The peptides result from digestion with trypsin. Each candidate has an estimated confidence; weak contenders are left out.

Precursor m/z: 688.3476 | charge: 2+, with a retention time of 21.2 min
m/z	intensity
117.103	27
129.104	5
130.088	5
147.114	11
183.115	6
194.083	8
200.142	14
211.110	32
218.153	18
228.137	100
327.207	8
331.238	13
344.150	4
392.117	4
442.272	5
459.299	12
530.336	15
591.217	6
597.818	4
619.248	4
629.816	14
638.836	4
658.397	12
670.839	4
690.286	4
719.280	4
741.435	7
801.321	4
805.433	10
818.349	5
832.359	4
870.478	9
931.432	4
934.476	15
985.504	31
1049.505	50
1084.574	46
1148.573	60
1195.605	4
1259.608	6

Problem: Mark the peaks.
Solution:
- 129.104: y1-H2O
- 130.088: y1-NH3
- 147.114: y1
- 200.142: a2
- 211.110: b2-NH3
- 218.153: y2
- 228.137: b2
- 327.207: b3
- 331.238: y3
- 344.150: internal VDE
- 392.117: internal DEM(ox)
- 442.272: y4-NH3
- 459.299: y4
- 530.336: y5
- 629.816: y11-H2O 2+
- 658.397: y6
- 741.435: y7-CH4SO
- 805.433: y7
- 870.478: y8-CH4SO
- 934.476: y8
- 985.504: y9-CH4SO
- 1049.505: y9
- 1084.574: y10-CH4SO
- 1148.573: y10
- 1259.608: y11-NH3

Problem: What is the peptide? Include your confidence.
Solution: VQVDEM(ox)QAQLAK
P(correct): 99%